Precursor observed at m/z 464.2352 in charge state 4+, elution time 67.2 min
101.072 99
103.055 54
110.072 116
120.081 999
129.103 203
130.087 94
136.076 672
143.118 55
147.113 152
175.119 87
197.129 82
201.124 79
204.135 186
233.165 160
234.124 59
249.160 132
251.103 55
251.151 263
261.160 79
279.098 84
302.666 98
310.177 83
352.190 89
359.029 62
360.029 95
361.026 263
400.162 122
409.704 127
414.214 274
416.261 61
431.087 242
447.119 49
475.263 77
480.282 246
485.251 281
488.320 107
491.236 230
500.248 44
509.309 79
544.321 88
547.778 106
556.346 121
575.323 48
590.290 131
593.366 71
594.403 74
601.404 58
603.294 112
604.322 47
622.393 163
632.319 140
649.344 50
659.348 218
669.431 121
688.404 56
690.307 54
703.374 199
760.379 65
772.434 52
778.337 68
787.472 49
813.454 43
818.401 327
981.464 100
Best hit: LHYAFQLYDLDRDGK
Reliability: very strong
Modifications: none; Elemental formula: C85H124N22O25; Mass error: +0.5 ppm; Share of listed intensity explained: 60%; Taxon: Homo sapiens; Neutral mass: 1852.912 Da; Order not fixed by the main ion series: L1-H2, R12-D13
Peak labels:
101.072 99 immonium Q
103.055 54 ?
110.072 116 immonium H
120.081 999 immonium F
129.103 203 y1-H2O
130.087 94 y1-NH3
136.076 672 immonium Y
143.118 55 ?
147.113 152 y1
175.119 87 ?
197.129 82 ?
201.124 79 ?
204.135 186 y2
233.165 160 ?
234.124 59 b4-H2O²⁺
249.160 132 ?
251.103 55 internal-YD-CO
251.151 263 b2
261.160 79 ?
279.098 84 internal-YD
302.666 98 ?
310.177 83 ?
352.190 89 y6²⁺
359.029 62 ?
360.029 95 ?
361.026 263 ?
400.162 122 ?
409.704 127 y7²⁺
414.214 274 b3
416.261 61 ?
431.087 242 ?
447.119 49 ?
475.263 77 y4
480.282 246 ?
485.251 281 b4
488.320 107 ?
491.236 230 y8²⁺
500.248 44 internal-DLDR
509.309 79 ?
544.321 88 ?
547.778 106 y9²⁺
556.346 121 ?
575.323 48 ?
590.290 131 y5
593.366 71 ?
594.403 74 ?
601.404 58 ?
603.294 112 y10-NH3²⁺
604.322 47 a5
622.393 163 ?
632.319 140 b5
649.344 50 ?
659.348 218 ?
669.431 121 ?
688.404 56 ?
690.307 54 ?
703.374 199 y6
760.379 65 b6
772.434 52 ?
778.337 68 ?
787.472 49 ?
813.454 43 ?
818.401 327 y7
981.464 100 y8

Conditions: The sample originates from Homo sapiens. The protease used was trypsin. Fragment ions were generated by HCD.